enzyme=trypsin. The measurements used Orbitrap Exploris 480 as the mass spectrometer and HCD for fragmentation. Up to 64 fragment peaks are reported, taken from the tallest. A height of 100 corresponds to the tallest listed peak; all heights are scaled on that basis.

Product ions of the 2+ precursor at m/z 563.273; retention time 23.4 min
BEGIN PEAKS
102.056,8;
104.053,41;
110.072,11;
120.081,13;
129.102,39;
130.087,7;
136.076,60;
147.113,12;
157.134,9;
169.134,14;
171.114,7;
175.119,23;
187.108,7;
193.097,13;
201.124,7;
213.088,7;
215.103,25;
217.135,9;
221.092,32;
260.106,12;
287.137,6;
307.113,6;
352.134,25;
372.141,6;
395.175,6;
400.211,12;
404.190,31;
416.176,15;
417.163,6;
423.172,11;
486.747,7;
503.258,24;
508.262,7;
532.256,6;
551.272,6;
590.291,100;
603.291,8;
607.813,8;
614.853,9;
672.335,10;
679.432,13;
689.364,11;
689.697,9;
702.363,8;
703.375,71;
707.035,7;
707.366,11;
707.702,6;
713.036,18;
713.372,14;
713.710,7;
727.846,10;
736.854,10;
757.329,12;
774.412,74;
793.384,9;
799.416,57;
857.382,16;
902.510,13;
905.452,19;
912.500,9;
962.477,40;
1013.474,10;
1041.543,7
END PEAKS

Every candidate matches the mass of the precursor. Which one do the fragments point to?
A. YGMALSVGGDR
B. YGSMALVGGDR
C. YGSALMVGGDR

A. For the b and y ions, the match counts are 11 for A, 6 for B and 6 for C.

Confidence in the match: 99%
Peaks accounted for: y6 at 590.291; y8 at 774.412; y7 at 703.375; Imm-Y at 136.076; Imm-M at 104.053; y10 at 962.477; b2 at 221.092; y4 at 404.190; b3 at 352.134; y5 at 503.258; y1 at 175.119; y9 at 905.452; a2 at 193.097; GMA internal at 260.106; b4 at 423.172; LS internal at 201.124; SV internal at 187.108; a4 at 395.175; y6-NH3++ at 287.137